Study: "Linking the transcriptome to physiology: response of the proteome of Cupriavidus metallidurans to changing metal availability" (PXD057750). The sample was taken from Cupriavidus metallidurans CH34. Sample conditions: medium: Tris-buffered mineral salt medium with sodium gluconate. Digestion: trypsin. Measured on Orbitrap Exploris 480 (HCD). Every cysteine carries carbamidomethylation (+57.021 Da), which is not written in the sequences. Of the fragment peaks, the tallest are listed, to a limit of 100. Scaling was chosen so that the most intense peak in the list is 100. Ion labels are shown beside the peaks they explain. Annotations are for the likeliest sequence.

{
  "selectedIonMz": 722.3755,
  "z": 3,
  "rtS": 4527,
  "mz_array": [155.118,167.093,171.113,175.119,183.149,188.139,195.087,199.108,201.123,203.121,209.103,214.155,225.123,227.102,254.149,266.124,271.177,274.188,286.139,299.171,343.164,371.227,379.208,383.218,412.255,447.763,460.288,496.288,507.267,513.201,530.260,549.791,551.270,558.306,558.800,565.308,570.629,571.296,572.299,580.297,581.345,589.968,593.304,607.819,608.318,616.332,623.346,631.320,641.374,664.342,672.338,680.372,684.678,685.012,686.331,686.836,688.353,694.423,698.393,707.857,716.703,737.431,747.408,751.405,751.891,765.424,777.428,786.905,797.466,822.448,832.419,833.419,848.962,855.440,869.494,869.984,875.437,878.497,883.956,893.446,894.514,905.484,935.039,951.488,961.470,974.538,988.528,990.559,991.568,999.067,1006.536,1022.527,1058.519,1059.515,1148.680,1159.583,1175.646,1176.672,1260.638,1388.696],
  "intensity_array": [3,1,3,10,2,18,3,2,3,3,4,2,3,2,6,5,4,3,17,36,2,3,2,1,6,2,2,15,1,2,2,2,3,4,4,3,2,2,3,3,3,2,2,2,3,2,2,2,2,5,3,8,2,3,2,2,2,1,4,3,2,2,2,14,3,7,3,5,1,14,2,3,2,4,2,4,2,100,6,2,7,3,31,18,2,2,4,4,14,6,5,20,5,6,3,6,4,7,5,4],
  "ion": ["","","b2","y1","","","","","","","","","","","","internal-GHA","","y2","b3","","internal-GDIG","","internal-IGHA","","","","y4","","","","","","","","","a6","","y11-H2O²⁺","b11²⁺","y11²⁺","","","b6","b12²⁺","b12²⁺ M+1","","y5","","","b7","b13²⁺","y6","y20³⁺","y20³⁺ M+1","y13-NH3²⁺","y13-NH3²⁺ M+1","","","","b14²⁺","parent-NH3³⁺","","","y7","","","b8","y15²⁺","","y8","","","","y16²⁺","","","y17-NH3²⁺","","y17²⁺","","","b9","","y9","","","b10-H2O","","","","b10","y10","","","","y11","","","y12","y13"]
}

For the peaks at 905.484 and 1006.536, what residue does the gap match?
The residue matching the gap of 101.052 is threonine (T), residue mass 101.048.

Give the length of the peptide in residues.
Peptide length = 21 residues.

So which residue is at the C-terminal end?
The residue is arginine (R).

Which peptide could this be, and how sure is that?
LGDIGHAIQTHAEAAGYSVVR
Confidence: 99%